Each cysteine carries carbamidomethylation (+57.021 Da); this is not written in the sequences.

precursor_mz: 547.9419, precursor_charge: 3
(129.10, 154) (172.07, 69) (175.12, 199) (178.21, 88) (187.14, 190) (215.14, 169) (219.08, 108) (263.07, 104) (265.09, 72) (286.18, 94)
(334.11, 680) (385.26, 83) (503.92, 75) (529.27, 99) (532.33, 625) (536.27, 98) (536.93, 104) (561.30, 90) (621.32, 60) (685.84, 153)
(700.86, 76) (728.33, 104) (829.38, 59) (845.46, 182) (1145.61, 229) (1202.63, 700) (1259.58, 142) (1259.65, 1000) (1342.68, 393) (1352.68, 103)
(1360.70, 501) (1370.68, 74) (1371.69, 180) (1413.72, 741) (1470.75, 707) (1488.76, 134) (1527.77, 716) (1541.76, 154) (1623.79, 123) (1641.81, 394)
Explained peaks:
175.12	y1
385.26	y3
532.33	y4
1145.61	y10
1202.63	y11
1259.65	y12
1342.68	y13
1413.72	y14
1470.75	y15
1527.77	y16
172.07	b3
621.32	y12-H2O²⁺
1641.81	precursor
First choice: GGGGAT[Dehydrated]GGGSRPTDFPLR [leaning]; GGGGATGGGS[Dehydrated]RPTDFPLR [doubtful]
Too few site-determining ions to place the modification firmly.

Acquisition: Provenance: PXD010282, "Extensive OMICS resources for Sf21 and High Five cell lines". Species in the dataset: Spodoptera frugiperda and Trichoplusia ni. Sample conditions: strain: High Five; material: cells; extract: tryptic peptides, high pH reversed-phase prefractionated; method: MaxQuant Andromeda peak list, HCD FTMS. The protease here was trypsin. Where isotope peaks gave a fragment's charge, it was converted to its singly charged m/z.